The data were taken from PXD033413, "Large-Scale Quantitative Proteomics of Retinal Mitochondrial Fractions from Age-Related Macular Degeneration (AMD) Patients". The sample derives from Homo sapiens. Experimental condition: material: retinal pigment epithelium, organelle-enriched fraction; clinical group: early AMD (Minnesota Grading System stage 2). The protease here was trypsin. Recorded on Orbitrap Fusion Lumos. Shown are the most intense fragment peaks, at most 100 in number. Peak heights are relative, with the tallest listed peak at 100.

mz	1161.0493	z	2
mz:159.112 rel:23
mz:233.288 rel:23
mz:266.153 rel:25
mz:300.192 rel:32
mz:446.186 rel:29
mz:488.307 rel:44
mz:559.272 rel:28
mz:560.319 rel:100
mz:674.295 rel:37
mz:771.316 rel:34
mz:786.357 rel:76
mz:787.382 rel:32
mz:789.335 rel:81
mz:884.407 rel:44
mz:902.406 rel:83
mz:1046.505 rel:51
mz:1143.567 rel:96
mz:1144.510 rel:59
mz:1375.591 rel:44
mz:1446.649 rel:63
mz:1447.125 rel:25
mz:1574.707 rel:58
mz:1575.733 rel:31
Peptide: SVLYGNLGAASC(cam)TLQGPQFGSHG
Confidence in the match: 60%
Precursor neutral mass: 2320.084 Da
Identified fragments: 786.36 (y8), 1446.65 (y14), 1574.71 (y16 +GA), 300.19 (b3 +SVL), 159.11 (a2)